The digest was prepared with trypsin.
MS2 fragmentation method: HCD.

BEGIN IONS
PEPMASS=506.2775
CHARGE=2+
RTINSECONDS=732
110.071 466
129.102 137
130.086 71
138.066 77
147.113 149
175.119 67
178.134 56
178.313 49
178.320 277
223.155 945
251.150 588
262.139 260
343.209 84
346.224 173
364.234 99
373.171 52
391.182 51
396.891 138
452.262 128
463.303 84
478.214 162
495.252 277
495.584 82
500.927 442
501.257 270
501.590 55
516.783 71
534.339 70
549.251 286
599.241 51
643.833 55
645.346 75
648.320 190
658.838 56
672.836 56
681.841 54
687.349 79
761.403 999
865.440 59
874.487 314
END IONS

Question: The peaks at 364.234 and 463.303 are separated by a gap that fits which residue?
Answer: Observed 99.069, residue mass 99.068, matched to valine (V).

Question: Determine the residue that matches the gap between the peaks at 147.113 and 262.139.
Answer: Gap: 115.026 | Match: aspartate (D) | Residue mass: 115.027

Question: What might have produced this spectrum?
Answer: HILVASEDK
Certainty: 99%

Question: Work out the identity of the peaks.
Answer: H immonium = 110.07, y1-H2O = 129.10, y1-NH3 = 130.09, y1 = 147.11, a2 = 223.16, b2 = 251.15, y2 = 262.14, b3-H2O = 346.22, b3 = 364.23, y3-H2O = 373.17, y3 = 391.18, b4 = 463.30, y4 = 478.21, b5 = 534.34, y5 = 549.25, y6 = 648.32, y7 = 761.40, b8 = 865.44, y8 = 874.49

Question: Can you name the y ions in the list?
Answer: y1, y2, y3, y4, y5, y6, y7 and y8.

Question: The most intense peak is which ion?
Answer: Ion: y7. m/z: 761.403. Corresponds to the last 7 residues (LVASEDK), charge 1+.